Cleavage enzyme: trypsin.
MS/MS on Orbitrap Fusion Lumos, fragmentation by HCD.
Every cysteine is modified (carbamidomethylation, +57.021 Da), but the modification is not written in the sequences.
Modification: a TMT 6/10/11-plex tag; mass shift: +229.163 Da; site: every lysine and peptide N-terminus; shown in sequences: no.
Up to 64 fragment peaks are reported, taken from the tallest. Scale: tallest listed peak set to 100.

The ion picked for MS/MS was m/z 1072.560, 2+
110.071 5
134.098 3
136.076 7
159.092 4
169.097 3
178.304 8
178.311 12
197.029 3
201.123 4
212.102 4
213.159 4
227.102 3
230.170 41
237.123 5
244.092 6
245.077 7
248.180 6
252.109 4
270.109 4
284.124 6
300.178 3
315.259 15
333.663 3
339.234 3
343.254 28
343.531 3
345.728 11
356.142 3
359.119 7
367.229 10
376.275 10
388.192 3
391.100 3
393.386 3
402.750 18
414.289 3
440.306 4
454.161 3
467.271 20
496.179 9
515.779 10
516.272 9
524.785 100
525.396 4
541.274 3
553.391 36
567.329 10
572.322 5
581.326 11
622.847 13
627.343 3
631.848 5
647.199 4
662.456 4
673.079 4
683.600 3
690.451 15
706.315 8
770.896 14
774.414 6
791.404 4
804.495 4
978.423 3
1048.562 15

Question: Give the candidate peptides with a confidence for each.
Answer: IPIHNEDITYDELVLM, 0.99

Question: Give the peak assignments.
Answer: 110.071 = imm(H), 136.076 = imm(Y), 230.170 = cleaved tag, 315.259 = a1, 343.254 = b1, 359.119 = internal NED, 440.306 = b2, 496.179 = internal HNED, 525.396 = a3, 553.391 = b3, 572.322 = b8-H2O 2+, 581.326 = b8 2+, 622.847 = b9-H2O 2+, 631.848 = b9 2+, 662.456 = a4, 690.451 = b4, 706.315 = internal PIHNED, 770.896 = b11 2+, 804.495 = b5, 1048.562 = b7

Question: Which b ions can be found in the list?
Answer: b1, b2, b3, b4, b5, b7, b8, b9 and b11.

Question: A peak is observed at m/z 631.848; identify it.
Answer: The peak at m/z 631.848 belongs to b9 2+, i.e. the first 9 residues (IPIHNEDIT), charge 2+.

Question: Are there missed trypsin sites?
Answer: Missed sites: 0.

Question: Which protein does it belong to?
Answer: TFG protein (Tfg, Q9Z1A1), residues 24 to 39.